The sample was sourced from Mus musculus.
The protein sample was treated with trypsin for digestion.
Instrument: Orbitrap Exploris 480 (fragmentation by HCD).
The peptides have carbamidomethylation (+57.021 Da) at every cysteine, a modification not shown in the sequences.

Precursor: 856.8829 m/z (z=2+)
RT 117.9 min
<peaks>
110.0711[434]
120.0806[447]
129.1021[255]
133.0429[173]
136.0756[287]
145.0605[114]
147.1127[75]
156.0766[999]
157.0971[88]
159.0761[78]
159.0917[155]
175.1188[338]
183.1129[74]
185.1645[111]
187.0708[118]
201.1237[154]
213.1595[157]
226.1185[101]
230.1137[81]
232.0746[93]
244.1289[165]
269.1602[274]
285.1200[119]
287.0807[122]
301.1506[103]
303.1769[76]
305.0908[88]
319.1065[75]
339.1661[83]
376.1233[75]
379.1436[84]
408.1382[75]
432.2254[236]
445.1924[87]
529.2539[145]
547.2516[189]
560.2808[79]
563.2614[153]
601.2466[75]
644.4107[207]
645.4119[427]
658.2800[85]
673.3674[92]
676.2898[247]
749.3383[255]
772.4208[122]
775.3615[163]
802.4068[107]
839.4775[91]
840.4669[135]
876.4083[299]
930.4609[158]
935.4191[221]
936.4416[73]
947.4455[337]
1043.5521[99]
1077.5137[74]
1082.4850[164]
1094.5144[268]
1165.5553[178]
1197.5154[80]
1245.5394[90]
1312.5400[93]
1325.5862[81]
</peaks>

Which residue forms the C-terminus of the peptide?
Histidine (H).

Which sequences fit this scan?
SGVGSCAFATVEDYLH 99%

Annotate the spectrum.
156.0766,y1
269.1602,y2
432.2254,y3
547.2516,y4
676.2898,y5
775.3615,y6
876.4083,y7
947.4455,y8
1094.5144,y9
1165.5553,y10
1325.5862,y11
145.0605,b2
244.1289,b3
301.1506,b4
658.2800,y5-H2O
226.1185,b3-H2O
129.1021,int GV-CO
157.0971,int GV
183.1129,int TV-H2O
201.1237,int TV
232.0746,int CA
287.0807,int GSC-H2O
305.0908,int GSC
319.1065,int SCA
379.1436,int CAF
408.1382,int EDY
445.1924,int TVED
110.0711,imm H
120.0806,imm F
133.0429,imm C(cam)
136.0756,imm Y
Looks chimeric with: VLVTQQQVAQAETQLQELQEQR (3+, m/z 856.45): y1 175.1188, b2 213.1595, y2 303.1769, y4 560.2808, y6 802.4068, y7 930.4609, y8 1043.5521